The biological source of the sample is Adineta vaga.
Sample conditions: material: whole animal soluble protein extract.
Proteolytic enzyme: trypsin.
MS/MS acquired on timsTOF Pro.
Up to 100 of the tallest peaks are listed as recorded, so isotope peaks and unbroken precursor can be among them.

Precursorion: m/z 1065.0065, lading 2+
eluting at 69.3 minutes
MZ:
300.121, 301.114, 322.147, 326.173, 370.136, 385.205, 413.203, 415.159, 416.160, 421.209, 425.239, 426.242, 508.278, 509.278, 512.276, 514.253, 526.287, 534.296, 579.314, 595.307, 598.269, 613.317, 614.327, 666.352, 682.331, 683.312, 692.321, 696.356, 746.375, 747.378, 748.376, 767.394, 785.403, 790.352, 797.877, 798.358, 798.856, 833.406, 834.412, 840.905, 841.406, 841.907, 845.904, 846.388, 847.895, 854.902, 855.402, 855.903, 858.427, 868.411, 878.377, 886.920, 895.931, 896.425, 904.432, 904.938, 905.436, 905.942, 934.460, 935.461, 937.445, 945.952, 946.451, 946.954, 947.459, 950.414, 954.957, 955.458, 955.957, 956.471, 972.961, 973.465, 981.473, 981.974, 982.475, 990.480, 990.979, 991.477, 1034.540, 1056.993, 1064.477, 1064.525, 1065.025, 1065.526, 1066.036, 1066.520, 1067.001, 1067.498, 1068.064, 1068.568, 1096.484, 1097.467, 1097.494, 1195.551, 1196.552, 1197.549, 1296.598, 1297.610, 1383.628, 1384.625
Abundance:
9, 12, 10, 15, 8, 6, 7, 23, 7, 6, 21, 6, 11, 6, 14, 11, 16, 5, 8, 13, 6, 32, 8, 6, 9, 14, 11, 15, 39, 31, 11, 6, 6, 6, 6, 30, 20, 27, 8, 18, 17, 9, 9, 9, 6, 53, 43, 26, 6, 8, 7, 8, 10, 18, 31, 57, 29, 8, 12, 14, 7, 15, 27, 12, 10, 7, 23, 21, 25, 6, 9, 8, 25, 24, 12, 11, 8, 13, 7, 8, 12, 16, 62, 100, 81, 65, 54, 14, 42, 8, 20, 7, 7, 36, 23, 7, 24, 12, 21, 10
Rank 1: NDANPQTHAFVTSPDLVTAM
Estimated probability: 99%
Theoretical neutral mass: 2127.9895 Da
Error: +4.2 ppm
Bonds covered: 12 of 19
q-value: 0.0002
Residues whose order the peaks leave open: N1-A3, P5-H8, A9-F10, P14-D15
Marked peaks: 904.94 [b17(2+) 13C], 854.90 [b16(2+)], 855.40 [b16(2+) 13C], 746.38 [y7], 1195.55 [b11], 904.43 [b17(2+)], 747.38 [y7 13C], 798.36 [b15(2+)], 905.44 [b17(2+) 13C2], 833.41 [y8], 946.45 [b18-17(2+)], 855.90 [b16(2+) 13C2], 981.47 [b19-18(2+)], 955.96 [b18(2+) 13C2], 981.97 [b19-18(2+) 13C], 1296.60 [b12], 415.16 [b4], 954.96 [b18(2+)], 1196.55 [b11 13C], 955.46 [b18(2+) 13C], 1383.63 [b13], 425.24 [internal PDLV], 798.86 [b15(2+) 13C], 1096.48 [b10], 896.43 [b17-17(2+) 13C], 526.29 [internal PDLVT], 326.17 [internal PDL], 945.95 [b18-18(2+)], 935.46 [y9 13C], 683.31 [b13-18(2+)], 991.48 [b19(2+) 13C2], 934.46 [y9], 946.95 [b18-17(2+) 13C], 982.48 [b19-18(2+) 13C2], 301.11 [b3], 1297.61 [b12 13C], 990.48 [b19(2+)], 692.32 [b13(2+)], 748.38 [y7 13C2], 1384.63 [b13 13C], 947.46 [b18-17(2+) 13C2], 322.15 [y3], 895.93 [b17-17(2+)], 300.12 [internal SPD], 845.90 [b16-18(2+)], 846.39 [b16-17(2+)], 682.33 [internal PQTHAF], 905.94 [b17(2+) 13C3], 990.98 [b19(2+) 13C], 834.41 [y8 13C], 413.20 [internal SPDL], 416.16 [b4 13C], 878.38 [b8], 1097.49 [b10 13C], 1197.55 [b11 13C2], 421.21 [y4], 385.21 [internal VTSP], 426.24 [internal PDLV 13C], 598.27 [b11(2+)], 534.30 [y5]